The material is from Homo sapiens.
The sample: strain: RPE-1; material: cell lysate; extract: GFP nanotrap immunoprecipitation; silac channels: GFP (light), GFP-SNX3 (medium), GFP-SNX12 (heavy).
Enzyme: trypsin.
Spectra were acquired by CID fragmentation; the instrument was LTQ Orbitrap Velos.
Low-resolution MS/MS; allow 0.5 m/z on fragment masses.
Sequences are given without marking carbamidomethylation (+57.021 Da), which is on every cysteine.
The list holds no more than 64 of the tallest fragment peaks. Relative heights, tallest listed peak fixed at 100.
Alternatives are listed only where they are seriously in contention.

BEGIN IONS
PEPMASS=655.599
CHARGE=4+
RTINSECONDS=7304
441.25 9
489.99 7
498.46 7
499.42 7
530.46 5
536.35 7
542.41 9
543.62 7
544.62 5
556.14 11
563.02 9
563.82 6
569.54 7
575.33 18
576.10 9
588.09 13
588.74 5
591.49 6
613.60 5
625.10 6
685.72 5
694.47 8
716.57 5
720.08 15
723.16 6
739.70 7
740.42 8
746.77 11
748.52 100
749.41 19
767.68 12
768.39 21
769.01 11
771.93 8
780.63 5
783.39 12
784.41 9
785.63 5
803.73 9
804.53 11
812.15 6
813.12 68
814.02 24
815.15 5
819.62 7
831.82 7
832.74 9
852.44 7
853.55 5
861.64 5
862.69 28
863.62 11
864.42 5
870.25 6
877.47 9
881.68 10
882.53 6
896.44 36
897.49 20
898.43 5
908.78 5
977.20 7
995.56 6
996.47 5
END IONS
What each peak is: y(15)(3+) 542.41; y(5) 556.14; b(10)(2+) 563.02; y(13)(2+) 720.08; y(7) 740.42; y(14)(2+) 748.52; b(14)(2+) 771.93; b(7) 783.39; y(15)(2+) 813.12; y(16)(2+) 862.69; y(8) 877.47; b(8) 896.44; b(8) M+1 897.49; b(9) 995.56
Likeliest peptide: VIHDNFGIVEGLM(ox)TTVHAITATQK(+8), very likely, 90%
Molecular formula: C109[13C]6H187N29[15N]2O36S
Calculated mass: 2618.3618 Da
Intensity explained: 45%
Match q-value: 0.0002
Protein: Glyceraldehyde-3-phosphate dehydrogenase (GAPDH, P04406)
Protein's organism: Homo sapiens
Precursor neutral mass: 2618.367 Da
Residues whose order the peaks leave open: V1-G7, L12-T14, T15-V16, A18-I19, T20-K24